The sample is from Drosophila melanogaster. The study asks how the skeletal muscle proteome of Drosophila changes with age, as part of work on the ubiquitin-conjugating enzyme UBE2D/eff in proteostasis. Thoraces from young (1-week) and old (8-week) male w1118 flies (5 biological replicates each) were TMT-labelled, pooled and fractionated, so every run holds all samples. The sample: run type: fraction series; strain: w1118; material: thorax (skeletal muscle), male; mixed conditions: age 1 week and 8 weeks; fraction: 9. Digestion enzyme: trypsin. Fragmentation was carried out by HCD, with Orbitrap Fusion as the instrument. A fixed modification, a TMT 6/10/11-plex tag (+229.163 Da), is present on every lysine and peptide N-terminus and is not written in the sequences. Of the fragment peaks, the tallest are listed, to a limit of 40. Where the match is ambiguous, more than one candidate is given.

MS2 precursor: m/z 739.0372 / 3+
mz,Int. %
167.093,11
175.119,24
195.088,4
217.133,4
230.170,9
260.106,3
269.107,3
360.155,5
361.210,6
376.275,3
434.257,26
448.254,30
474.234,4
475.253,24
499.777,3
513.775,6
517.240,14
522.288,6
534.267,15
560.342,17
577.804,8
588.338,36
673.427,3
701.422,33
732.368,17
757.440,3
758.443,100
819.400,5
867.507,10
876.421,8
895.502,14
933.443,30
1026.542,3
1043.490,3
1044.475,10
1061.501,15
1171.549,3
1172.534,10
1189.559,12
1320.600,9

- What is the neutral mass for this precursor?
  Neutral mass = 3 × (m/z − 1.00728) = 2214.090 Da.

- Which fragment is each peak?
  y1 at 175.119 | y4 at 534.267 | y6 at 732.368 | y7 at 819.400 | y8 at 876.421 | y9 at 933.443 | y10 at 1061.501 | y11 at 1189.559 | y12 at 1320.600 | b1 at 361.210 | b2 at 475.253 | b3 at 588.338 | b4 at 701.422 | b5 at 758.443 | b6 at 895.502 | b6 2+ at 448.254 | b7 at 1026.542 | b7 2+ at 513.775 | b8 2+ at 577.804 | y4-NH3 at 517.240 | y10-H2O at 1043.490 | y10-NH3 at 1044.475 | y11-H2O at 1171.549 | y11-NH3 at 1172.534 | a3 at 560.342 | a4 at 673.427 | a6 at 867.507 | GH-CO internal at 167.093 | GH internal at 195.088 | MQ internal at 260.106 | HM internal at 269.107 | PFD internal at 360.155 | whole tag at 230.170

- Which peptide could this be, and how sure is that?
  - MNILGHMQQGGSPTPFDR [99%]

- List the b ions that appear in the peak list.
  b1, b2, b3, b4, b5, b6, b7 and b8.